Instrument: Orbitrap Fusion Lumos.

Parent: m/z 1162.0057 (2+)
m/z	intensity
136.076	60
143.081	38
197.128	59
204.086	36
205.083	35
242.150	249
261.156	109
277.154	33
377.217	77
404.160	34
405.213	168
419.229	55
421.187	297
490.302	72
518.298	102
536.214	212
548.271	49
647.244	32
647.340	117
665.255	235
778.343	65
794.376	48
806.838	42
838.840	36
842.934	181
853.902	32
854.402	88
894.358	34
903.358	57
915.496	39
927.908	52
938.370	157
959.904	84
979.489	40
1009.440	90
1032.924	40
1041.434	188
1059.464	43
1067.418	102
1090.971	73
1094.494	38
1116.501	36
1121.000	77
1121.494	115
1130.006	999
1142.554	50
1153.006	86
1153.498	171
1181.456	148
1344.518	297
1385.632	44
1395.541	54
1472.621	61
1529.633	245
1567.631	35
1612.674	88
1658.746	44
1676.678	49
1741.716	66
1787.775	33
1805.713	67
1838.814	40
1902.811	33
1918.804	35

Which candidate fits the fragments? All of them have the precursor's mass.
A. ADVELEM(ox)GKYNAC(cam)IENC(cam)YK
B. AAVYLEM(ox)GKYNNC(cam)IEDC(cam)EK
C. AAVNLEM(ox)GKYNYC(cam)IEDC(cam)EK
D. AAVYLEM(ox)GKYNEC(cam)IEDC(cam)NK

Answer D: AAVYLEM(ox)GKYNEC(cam)IEDC(cam)NK.

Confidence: high, 99%
Fragment ions: precursor-CH4SO^2 (1130.006), y3 (421.187), y10 (1344.518), b3 (242.150), y12 (1529.633), y5 (665.255), y4 (536.214), y16^2 (1041.434), precursor-NH3^2 (1153.498), b4 (405.213), y7 (938.370), y9 (1181.456), b6 (647.340), y2 (261.156), b5 (518.298), y8 (1067.418), y16-CH4SO^2 (1009.440), y13-CH4SO (1612.674), precursor-H2O^2 (1153.006), y15^2 (959.904), a4 (377.217), y17^2 (1090.971), a5 (490.302), y14 (1805.713), y14-CH4SO (1741.716), y6 (778.343), y11 (1472.621), imm(Y) (136.076), y14^2 (903.358), y15-CH4SO^2 (927.908), b10 (1142.554), y13 (1676.678), b7 (794.376), b14 (1658.746), b12 (1385.632), y13-CH4SO^2 (806.838), y16-NH3^2 (1032.924), b16-CH4SO (1838.814), b9 (979.489), b9-CH4SO (915.496), b2 (143.081), y13^2 (838.840), y15 (1918.804), y14-H2O^2 (894.358), y3-NH3 (404.160), internal-YL (277.154), b16 (1902.811), y5-H2O (647.244)